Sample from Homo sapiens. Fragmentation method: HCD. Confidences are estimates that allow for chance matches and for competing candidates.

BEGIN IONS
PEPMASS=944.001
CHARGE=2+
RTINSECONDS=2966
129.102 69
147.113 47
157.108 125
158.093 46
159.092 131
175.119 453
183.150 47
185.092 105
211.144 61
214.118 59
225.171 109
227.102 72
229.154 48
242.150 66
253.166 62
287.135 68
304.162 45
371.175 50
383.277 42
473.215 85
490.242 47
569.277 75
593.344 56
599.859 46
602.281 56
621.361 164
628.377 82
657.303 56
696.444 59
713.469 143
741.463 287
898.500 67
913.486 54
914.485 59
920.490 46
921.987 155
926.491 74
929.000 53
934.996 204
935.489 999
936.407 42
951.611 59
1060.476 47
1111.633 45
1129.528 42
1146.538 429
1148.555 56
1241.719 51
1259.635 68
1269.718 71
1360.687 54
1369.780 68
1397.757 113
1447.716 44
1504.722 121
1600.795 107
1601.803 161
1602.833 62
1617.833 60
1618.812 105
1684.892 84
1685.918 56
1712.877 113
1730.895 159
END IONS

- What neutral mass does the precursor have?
  The value is 1885.987 Da, the product of (m/z − 1.00728) and 2.

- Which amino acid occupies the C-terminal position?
  Arginine, symbol R.

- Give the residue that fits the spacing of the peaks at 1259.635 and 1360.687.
  The match is threonine (T): gap 101.052, residue mass 101.048.

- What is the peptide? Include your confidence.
  RLLGSTIPLC(+57.02)SAQWER, probability 99%

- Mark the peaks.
  y1-18 157.11 | y1-17 158.09 | immonium W 159.09 | y1 175.12 | int. IP-28 183.15 | int. IP 211.14 | b2-17 253.17 | y2-17 287.14 | y2 304.16 | int. PLC(+57.02) 371.18 | b3 383.28 | y3-17 473.22 | y3 490.24 | b6 628.38 | int. PLC(+57.02)SAQ 657.30 | a7 713.47 | b7 741.46 | prec-18^2+ 935.00 | prec-17^2+ 935.49 | y7 936.41 | b9 951.61 | b10 1111.63 | y9-17 1129.53 | y9 1146.54 | y10 1259.64 | b12 1269.72 | y11 1360.69 | b13 1397.76 | y12 1447.72 | y13 1504.72 | y14-17 1600.80 | y14-17 M+1 1601.80 | y14 1617.83 | a15 1684.89 | b15 1712.88 | y15 1730.90

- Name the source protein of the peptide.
  Carnitine O-palmitoyltransferase 1, liver isoform (CPT1A, P50416), residues 295 to 310.

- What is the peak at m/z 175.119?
  What appears at m/z 175.119 is y1, namely the last residue (R), charge 1+.

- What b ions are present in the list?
  b3, b6, b7, b9, b10, b12, b13 and b15.

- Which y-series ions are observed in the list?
  y1, y2, y3, y7, y9, y10, y11, y12, y13, y14 and y15.